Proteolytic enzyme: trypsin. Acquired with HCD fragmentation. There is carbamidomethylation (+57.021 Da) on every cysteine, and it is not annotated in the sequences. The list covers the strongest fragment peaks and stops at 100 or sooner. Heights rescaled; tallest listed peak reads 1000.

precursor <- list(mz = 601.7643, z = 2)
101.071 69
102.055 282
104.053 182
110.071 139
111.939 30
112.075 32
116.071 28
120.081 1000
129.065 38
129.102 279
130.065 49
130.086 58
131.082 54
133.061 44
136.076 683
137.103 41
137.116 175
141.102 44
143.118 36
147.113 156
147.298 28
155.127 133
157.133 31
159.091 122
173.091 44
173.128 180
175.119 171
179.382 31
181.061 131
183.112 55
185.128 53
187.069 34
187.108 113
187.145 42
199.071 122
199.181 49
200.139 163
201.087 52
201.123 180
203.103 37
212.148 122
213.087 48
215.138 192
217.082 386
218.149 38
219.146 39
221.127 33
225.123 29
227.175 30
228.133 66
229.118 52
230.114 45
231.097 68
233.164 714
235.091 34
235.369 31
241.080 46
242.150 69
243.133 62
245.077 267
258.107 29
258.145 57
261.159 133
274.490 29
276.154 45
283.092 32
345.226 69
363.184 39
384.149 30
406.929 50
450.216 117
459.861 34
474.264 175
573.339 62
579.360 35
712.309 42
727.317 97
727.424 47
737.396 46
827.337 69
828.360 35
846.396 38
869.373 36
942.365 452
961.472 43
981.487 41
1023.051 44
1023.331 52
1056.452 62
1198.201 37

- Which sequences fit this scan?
  #1 FLDN[Deamidated]FDSSEK (99%)

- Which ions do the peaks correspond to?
  y1 = 147.11, y2 = 276.15, y3 = 363.18, y4 = 450.22, y6 = 712.31, y7 = 827.34, y8 = 942.37, b2 = 261.16, y1-18 = 129.10, y1-17 = 130.09, y2-18 = 258.15, a2 = 233.16, E immonium = 102.06, F immonium = 120.08

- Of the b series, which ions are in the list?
  b2.

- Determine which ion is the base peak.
  The identity of the m/z 120.081 peak is F immonium: the immonium ion of phenylalanine.

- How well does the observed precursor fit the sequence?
  The calculated value is m/z 601.7642, and the resulting error is +0.1 ppm.

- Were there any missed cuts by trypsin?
  No missed sites.